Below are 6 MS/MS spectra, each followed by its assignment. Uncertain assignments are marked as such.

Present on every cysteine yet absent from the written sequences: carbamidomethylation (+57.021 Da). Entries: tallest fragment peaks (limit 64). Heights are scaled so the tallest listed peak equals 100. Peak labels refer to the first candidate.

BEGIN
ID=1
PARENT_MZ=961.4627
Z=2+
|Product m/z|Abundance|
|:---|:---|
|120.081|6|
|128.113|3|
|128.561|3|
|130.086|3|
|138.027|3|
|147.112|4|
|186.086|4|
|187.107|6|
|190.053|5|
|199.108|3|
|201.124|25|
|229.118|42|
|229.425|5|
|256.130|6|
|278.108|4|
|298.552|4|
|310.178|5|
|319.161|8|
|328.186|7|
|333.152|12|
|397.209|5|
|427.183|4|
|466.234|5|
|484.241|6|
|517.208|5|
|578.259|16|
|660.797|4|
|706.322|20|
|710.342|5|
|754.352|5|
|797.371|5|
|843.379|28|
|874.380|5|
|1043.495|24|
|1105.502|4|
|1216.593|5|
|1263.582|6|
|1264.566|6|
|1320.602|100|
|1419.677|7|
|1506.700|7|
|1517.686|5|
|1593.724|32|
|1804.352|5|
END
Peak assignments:
| m/z | ion |
|---|---|
| 147.112 | y1 +K |
| 319.161 | y3 +GD |
| 578.259 | y5 +MQ |
| 706.322 | y6 +Q |
| 843.379 | y7 +H |
| 1043.495 | y9 +SL |
| 1263.582 | y11 +GY |
| 1320.602 | y12 +G |
| 660.797 | y12 2+ |
| 1419.677 | y13 +V |
| 710.342 | y13 2+ |
| 1506.700 | y14 +S |
| 1593.724 | y15 +S |
| 797.371 | y15 2+ |
| 229.118 | b2 +EV |
| 328.186 | b3 +V |
| 130.086 | y1-NH3 |
| 310.178 | b3-H2O |
| 397.209 | b4-H2O |
| 484.241 | b5-H2O |
| 201.124 | a2 |
| 186.086 | int QG |
| 187.107 | int VS |
Candidates, best first:
#1 EVVSSVGGYSLHQMQGDK selected as M+1 - 99%
Modified residues: none

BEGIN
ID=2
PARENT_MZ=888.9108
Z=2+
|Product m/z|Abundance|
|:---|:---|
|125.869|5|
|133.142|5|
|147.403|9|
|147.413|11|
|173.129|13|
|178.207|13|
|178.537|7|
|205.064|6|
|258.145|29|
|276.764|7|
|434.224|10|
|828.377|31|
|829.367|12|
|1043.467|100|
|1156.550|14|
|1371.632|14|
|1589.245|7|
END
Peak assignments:
| m/z | ion |
|---|---|
| 434.224 | y4 |
| 828.377 | y8 |
| 1043.467 | y10 +SQ |
| 1156.550 | y11 +I |
| 1371.632 | y13 +SQ |
| 258.145 | b3 +SIG |
| 173.129 | a2 |
| 205.064 | int GM[Oxidation] |
Candidates, best first:
#1 SIGM[Oxidation]SQISQGSSYGTEK selected as M+1 - 90%
Modified residues: oxidation on M4

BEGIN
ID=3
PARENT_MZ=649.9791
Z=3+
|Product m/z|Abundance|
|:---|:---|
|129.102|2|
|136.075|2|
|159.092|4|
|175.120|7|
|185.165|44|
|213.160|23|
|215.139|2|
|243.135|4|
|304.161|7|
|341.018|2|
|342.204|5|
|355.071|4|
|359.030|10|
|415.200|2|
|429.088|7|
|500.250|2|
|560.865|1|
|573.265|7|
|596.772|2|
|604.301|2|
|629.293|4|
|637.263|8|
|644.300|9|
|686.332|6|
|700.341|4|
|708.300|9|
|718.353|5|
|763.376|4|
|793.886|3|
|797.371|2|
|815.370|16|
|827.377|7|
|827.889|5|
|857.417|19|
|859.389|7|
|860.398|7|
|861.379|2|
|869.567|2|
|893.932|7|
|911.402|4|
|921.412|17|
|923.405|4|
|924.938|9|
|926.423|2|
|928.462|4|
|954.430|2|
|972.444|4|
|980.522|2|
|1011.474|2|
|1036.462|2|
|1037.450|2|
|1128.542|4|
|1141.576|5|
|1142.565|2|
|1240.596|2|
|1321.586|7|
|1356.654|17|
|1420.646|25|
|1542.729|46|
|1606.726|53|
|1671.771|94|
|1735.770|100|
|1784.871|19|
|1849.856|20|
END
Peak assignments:
| m/z | ion |
|---|---|
| 175.120 | y1 +R |
| 304.161 | y2 +E |
| 637.263 | y5 +GM[Oxidation]E |
| 708.300 | y6 +A |
| 921.412 | y9 +GGV |
| 596.772 | y11 2+ +RN[Deamidated] |
| 1321.586 | y12 +E |
| 1420.646 | y13 +V |
| 1606.726 | y14 +W |
| 1735.770 | y15 +E |
| 924.938 | y16 2+ +L |
| 213.160 | b2 +VL |
| 342.204 | b3 +E |
| 1141.576 | b10 |
| 415.200 | y3-H2O |
| 573.265 | y5-CH4SO |
| 857.417 | y9-CH4SO |
| 972.444 | y10-CH4SO |
| 1128.542 | y11-CH4SO |
| 1356.654 | y13-CH4SO |
| 1542.729 | y14-CH4SO |
| 1671.771 | y15-CH4SO |
| 859.389 | y15-H2O 2+ |
| 1784.871 | y16-CH4SO |
| 185.165 | a2 |
| 644.300 | parent-NH3 3+ |
| 215.139 | int LE-CO |
| 243.135 | int LE |
| 500.250 | int VERN[Deamidated] |
| 159.092 | imm W |
Candidates, best first:
#1 VLEWVERN[Deamidated]GGVAGM[Oxidation]EER - 99%
Modified residues: deamidation on N8 and oxidation on M14

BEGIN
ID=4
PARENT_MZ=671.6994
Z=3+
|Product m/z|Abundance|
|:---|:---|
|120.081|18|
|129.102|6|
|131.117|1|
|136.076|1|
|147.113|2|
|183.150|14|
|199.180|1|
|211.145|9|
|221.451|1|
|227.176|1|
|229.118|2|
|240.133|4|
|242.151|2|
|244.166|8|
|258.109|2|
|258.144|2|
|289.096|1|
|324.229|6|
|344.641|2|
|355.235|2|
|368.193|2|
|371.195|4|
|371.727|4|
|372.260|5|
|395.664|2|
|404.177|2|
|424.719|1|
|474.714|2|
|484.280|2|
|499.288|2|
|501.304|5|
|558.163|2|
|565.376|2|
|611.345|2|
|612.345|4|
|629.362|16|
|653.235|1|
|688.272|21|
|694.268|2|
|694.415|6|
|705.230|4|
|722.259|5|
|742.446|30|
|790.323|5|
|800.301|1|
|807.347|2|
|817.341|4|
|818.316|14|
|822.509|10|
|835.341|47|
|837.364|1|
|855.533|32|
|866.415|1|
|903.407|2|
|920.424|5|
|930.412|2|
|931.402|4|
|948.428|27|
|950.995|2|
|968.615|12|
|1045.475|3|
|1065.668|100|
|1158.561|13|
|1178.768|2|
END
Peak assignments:
| m/z | ion |
|---|---|
| 147.113 | y1 +K |
| 244.166 | y2 +P |
| 372.260 | y3 +K |
| 501.304 | y4 +E |
| 629.362 | y5 +Q |
| 742.446 | y6 +L |
| 371.727 | y6 2+ |
| 855.533 | y7 +I |
| 968.615 | y8 +I |
| 1065.668 | y9 +P |
| 229.118 | b2 +LN[Deamidated] |
| 688.272 | b6 |
| 835.341 | b7 +F |
| 948.428 | b8 +L |
| 1045.475 | b9 +P |
| 1158.561 | b10 +I |
| 129.102 | y1-H2O |
| 355.235 | y3-NH3 |
| 484.280 | y4-NH3 |
| 242.151 | y4-H2O 2+ |
| 818.316 | b7-NH3 |
| 930.412 | b8-H2O |
| 931.402 | b8-NH3 |
| 258.144 | a3 |
| 807.347 | a7 |
| 920.424 | a8 |
| 183.150 | int LP-CO |
| 199.180 | int II-CO |
| 211.145 | int LP |
| 227.176 | int II |
| 258.109 | int QE |
| 289.096 | int CQ |
| 324.229 | int LPI |
| 371.195 | int LQE |
| 499.288 | int LQEK |
| 694.415 | int PIILQE |
| 120.081 | imm F |
Candidates, best first:
#1 LN[Deamidated]GCQNFLPIILQEKPK - 98%
Modified residues: deamidation on N2

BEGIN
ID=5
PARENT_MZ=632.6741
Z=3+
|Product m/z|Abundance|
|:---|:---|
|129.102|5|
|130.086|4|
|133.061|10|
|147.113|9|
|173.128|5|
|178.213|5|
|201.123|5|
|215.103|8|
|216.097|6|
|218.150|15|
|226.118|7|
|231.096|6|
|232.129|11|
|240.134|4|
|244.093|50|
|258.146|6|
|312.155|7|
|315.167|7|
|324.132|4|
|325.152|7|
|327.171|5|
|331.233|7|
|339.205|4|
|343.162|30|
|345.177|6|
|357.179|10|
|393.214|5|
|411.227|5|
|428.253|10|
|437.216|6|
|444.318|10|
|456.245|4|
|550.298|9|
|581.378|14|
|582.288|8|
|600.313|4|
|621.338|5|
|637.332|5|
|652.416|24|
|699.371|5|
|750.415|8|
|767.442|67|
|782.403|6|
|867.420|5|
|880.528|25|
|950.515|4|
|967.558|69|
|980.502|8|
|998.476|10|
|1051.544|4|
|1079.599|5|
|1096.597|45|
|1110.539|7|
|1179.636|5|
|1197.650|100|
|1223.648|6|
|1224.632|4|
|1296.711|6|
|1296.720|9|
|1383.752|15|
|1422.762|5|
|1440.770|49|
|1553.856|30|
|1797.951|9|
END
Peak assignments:
| m/z | ion |
|---|---|
| 147.113 | y1 +K |
| 218.150 | y2 +A |
| 331.233 | y3 +L |
| 444.318 | y4 +L |
| 581.378 | y5 +H |
| 652.416 | y6 +A |
| 767.442 | y7 +D |
| 880.528 | y8 +I |
| 967.558 | y9 +S |
| 1096.597 | y10 +E |
| 1197.650 | y11 +T |
| 1296.720 | y12 +V |
| 1383.752 | y13 +S |
| 1440.770 | y14 +G |
| 1553.856 | y15 +I |
| 215.103 | b2 +VN[Deamidated] |
| 343.162 | b3 +Q |
| 456.245 | b4 +I |
| 699.371 | b7 +GSV |
| 129.102 | y1-H2O |
| 130.086 | y1-NH3 |
| 201.123 | y2-NH3 |
| 750.415 | y7-NH3 |
| 1179.636 | y11-H2O |
| 1422.762 | y14-H2O |
| 325.152 | b3-H2O |
| 582.288 | b6-H2O |
| 782.403 | b8-H2O |
| 998.476 | b10-H2O |
| 315.167 | a3 |
| 428.253 | a4 |
| 216.097 | int N[Deamidated]Q-CO |
| 231.096 | int TE |
| 240.134 | int IGS-H2O |
| 244.093 | int N[Deamidated]Q |
| 258.146 | int IGS |
| 324.132 | int DAH |
| 345.177 | int GSVT |
| 357.179 | int N[Deamidated]QI |
| 437.216 | int IDAH |
Candidates, best first:
#1 VN[Deamidated]QIGSVTESIDAHLLAK - 98%
Modified residues: deamidation on N2

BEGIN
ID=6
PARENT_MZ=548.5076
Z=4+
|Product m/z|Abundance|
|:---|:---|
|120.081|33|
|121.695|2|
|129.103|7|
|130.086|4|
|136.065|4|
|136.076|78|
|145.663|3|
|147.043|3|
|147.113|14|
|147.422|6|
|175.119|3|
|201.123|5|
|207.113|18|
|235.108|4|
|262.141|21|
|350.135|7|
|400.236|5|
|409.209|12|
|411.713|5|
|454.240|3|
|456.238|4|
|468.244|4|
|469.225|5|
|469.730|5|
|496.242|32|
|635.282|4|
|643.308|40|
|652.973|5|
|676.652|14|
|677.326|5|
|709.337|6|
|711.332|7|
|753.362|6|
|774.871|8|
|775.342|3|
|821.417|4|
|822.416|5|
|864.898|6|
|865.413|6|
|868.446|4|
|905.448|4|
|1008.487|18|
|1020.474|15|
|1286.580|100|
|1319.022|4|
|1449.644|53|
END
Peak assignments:
| m/z | ion |
|---|---|
| 147.113 | y1 +K |
| 262.141 | y2 +D |
| 409.209 | y3 +F |
| 496.242 | y4 +S |
| 643.308 | y5 +F |
| 905.448 | y7 +YV |
| 1020.474 | y8 +D |
| 864.898 | y14 2+ |
| 652.973 | y16 3+ +DL |
| 676.652 | y17 3+ +A |
| 235.108 | b2 +YA |
| 350.135 | b3 +D |
| 1286.580 | b11 |
| 1449.644 | b12 +Y |
| 774.871 | b13 2+ +V |
| 129.103 | y1-H2O |
| 130.086 | y1-NH3 |
| 635.282 | b11-NH3 2+ |
| 207.113 | a2 |
| 201.123 | int LS |
| 120.081 | imm F |
| 136.076 | imm Y |
Candidates, best first:
#1 YADLSHNRVN[Deamidated]DYVFSFDK - 55%
#2 YADLSHN[Deamidated]RVNDYVFSFDK - 40%

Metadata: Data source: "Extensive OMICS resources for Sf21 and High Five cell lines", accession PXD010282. The study covers Spodoptera frugiperda and Trichoplusia ni. The digesting enzyme was trypsin. The software merged each recognised isotope cluster into one peak at charge 1.